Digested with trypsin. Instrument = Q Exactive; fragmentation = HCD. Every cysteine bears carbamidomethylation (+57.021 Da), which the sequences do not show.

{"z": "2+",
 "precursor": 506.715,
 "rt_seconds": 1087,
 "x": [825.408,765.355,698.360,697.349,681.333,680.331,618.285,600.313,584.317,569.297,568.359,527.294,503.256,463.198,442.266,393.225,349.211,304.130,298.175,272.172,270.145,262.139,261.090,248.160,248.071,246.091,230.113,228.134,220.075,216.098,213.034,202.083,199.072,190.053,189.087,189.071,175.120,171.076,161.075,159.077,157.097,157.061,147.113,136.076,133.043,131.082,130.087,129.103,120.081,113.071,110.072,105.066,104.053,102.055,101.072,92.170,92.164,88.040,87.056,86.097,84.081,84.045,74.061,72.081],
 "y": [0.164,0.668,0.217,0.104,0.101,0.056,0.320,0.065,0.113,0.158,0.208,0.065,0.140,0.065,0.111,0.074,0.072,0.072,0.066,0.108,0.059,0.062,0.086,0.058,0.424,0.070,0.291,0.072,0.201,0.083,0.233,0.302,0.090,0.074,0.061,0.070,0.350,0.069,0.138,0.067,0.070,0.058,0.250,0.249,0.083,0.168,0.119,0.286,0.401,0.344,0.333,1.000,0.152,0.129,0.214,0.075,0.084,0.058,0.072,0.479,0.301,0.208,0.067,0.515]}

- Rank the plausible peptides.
  #1 SCFDQAER: very strong

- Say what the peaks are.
  y6+ (765.355), b2+ (248.071), imm(F) (120.081), y1+ (175.120), y5+ (618.285), imm(Q) (101.072), imm(E-H2O) (84.045), a2+ (220.075), y4+ (503.256), imm(E) (102.055), imm(C(cam)) (133.043), y7++ (463.198), imm(D) (88.040)